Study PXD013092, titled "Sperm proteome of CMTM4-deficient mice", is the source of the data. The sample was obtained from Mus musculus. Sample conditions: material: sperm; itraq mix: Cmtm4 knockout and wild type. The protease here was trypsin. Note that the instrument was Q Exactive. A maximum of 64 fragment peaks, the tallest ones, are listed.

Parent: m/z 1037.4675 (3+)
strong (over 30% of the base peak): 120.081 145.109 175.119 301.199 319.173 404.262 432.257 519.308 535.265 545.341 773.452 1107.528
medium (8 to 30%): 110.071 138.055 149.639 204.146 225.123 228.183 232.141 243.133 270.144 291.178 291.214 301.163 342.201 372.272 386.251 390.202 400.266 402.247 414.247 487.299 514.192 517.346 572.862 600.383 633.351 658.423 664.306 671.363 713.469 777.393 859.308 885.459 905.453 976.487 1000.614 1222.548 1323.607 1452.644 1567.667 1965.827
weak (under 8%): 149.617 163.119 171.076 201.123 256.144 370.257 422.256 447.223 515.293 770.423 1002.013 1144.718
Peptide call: [Acetyl]-SLFGSTSGFGTGGTSMFGSTTTDNHNPMK[iTRAQ4plex] (very likely)
Monoisotopic mass: 3109.3879 Da
Precursor mass error: -2.3 ppm
Bonds covered: 7 of 28
Order not fixed by the main ion series: S1-L2, S5-H25
Peak annotations: 110.071 -> Imm-H; 120.081 -> Imm-F; 145.109 -> cleaved tag; 225.123 -> b2-H2O; 243.133 -> b2; 291.214 -> y1; 390.202 -> b3; 422.256 -> y2; 447.223 -> b4; 519.308 -> y3; 633.351 -> y4